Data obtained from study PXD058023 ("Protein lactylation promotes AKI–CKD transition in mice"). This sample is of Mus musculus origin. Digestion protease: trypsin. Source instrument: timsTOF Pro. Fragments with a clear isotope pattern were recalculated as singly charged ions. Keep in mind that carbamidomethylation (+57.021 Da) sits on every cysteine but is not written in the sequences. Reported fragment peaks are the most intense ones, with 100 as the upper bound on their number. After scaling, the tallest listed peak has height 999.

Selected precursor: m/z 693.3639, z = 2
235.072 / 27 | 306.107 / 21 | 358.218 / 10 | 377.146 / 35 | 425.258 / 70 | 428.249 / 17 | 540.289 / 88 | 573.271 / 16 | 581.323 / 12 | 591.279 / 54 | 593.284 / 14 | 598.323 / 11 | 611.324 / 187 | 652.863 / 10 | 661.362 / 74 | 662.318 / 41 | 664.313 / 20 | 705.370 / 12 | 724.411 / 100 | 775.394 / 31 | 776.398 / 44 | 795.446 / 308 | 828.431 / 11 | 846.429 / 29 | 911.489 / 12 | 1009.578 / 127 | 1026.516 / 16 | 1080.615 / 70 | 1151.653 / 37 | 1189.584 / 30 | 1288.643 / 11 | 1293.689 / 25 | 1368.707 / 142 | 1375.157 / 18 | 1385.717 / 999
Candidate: M[+15.9949]SAAK[+86.0368]AIADHIR
How sure: 90%
Mods: oxidation on M1 and hydroxyisobutyrylation on K5
Protein match: Malate dehydrogenase, cytoplasmic (Mdh1, P14152)
Taxon: Mus musculus
Order taken from the database: M1-S2, H10-R12
Fragment annotation:
425.258 y3
540.289 y4
611.324 y5
724.411 y6
795.446 y7
1009.578 y8
1080.615 y9
1151.653 y10
235.072 b2
306.107 b3
377.146 b4
591.279 b5
662.318 b6
775.394 b7
846.429 b8
573.271 b5-H2O
828.431 b8-H2O
661.362 prec-CH4SO 2+
1385.717 prec
428.249 internal AAK[+86.0368]A